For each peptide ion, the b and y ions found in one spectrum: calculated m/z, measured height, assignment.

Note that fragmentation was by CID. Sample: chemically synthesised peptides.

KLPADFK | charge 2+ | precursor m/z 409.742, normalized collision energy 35
147.113 20 y1
242.186 130 b2
289.153 30 y5^2+
294.181 999 y2
480.245 20 y4
525.303 819 b5
577.298 919 y5
672.372 30 b6
690.382 250 y6

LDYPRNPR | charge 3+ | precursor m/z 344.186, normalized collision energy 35
175.119 20 y1
229.118 130 b2
272.172 20 y2
320.188 100 y5^2+
392.182 10 b3
401.720 969 y6^2+
459.233 999 y7^2+

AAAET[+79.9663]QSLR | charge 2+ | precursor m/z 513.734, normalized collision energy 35
175.119 110 y1
214.119 60 b3
288.203 110 y2
343.161 80 b4
375.235 230 y3
407.179 20 y6^2+
442.697 999 y7^2+
478.216 150 y8^2+
503.294 120 y4
652.234 40 b6
684.308 160 y5
739.266 30 b7
813.350 110 y6
852.350 40 b8
884.387 150 y7